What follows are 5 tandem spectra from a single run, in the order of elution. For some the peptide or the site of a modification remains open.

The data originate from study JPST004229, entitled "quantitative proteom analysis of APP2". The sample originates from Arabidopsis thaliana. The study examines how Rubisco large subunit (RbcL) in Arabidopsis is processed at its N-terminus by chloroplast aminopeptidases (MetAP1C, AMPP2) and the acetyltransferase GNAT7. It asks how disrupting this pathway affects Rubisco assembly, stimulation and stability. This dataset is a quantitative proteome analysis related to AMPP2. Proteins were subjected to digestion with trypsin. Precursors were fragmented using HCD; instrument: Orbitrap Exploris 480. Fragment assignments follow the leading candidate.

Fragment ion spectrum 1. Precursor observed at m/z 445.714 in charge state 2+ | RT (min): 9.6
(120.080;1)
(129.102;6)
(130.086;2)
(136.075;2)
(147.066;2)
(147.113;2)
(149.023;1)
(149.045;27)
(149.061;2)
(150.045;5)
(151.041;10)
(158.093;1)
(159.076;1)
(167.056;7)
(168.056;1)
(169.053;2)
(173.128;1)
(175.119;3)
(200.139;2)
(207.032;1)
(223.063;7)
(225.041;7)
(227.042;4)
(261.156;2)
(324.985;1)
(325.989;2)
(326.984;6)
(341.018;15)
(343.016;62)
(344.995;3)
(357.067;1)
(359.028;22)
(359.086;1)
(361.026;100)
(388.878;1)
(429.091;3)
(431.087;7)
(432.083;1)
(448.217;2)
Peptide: unknown
Observed mass: 889.413 Da

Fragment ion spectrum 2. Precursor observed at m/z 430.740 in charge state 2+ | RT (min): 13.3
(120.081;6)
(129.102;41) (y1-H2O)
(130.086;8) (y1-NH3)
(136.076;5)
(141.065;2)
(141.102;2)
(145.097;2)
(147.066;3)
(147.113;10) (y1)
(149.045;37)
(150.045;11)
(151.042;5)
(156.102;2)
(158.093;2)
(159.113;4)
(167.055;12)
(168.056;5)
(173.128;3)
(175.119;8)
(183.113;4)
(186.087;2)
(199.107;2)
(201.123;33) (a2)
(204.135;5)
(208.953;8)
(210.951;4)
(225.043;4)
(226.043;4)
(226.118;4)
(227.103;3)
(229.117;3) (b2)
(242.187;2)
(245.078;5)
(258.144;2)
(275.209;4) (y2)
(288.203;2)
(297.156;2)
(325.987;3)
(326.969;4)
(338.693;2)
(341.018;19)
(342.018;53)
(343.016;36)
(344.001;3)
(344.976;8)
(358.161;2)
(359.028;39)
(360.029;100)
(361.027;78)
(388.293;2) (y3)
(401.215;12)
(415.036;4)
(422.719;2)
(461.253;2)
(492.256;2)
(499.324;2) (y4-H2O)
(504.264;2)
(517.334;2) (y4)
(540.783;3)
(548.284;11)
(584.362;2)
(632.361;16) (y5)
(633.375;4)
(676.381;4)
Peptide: DIDELKK - 85%
Elemental formula: C37H65N9O14
Calculated monoisotopic mass: 859.4651 Da
Observed mass: 859.465 Da

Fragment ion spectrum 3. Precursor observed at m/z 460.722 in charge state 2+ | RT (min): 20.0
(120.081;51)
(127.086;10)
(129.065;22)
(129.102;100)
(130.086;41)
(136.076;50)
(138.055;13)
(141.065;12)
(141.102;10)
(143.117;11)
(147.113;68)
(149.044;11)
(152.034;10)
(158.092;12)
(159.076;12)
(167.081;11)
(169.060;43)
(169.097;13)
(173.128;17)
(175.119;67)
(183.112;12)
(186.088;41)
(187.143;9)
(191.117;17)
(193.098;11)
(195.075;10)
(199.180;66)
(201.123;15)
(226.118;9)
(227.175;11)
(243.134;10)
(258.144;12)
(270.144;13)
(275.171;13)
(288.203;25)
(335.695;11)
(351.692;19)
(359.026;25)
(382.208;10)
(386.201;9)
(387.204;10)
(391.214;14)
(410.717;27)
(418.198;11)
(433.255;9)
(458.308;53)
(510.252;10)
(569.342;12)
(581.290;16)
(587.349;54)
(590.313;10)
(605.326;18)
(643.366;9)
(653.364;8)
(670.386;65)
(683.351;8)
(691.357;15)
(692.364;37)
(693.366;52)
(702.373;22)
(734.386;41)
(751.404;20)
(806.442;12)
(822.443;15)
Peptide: unassigned
Observed mass: 919.429 Da

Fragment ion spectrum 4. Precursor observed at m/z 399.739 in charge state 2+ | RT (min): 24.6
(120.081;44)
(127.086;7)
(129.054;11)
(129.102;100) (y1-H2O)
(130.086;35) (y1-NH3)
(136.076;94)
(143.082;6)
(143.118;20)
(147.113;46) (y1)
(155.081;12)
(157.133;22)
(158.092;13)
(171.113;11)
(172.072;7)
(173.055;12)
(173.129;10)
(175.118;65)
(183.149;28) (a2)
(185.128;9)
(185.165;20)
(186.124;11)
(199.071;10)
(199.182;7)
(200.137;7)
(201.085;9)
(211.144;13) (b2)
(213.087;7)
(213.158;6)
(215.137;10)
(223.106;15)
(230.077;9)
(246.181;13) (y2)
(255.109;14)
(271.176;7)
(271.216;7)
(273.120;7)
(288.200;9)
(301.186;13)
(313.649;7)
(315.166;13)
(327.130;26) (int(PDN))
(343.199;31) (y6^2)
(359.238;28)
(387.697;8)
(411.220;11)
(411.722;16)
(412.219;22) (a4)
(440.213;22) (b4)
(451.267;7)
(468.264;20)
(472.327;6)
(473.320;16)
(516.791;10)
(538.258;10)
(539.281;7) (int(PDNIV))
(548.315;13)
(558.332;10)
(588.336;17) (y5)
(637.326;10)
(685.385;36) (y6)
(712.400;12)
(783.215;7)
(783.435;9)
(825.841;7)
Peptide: IPDNIVK - 70%
Observed mass: 797.463 Da

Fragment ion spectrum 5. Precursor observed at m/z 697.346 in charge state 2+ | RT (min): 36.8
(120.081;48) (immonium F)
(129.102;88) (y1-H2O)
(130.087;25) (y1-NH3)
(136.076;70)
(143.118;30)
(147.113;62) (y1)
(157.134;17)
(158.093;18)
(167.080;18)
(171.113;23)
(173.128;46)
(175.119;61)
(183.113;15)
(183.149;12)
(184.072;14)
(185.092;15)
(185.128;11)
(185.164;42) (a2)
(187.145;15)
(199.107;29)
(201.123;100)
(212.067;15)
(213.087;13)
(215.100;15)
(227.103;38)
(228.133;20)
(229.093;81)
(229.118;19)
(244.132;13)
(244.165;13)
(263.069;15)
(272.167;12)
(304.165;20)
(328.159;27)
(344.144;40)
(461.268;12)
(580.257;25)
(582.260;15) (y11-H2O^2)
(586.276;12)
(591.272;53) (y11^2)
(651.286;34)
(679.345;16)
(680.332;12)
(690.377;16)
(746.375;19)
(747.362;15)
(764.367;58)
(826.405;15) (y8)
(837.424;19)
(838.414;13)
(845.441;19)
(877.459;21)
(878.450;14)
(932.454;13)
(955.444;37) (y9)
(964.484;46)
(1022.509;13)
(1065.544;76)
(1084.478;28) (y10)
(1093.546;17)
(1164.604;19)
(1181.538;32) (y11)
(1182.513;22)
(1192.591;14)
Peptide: VIPEEGDVFSSSK - 90%
Elemental formula: C61H96N14O23
Calculated monoisotopic mass: 1392.6773 Da
Observed mass: 1392.677 Da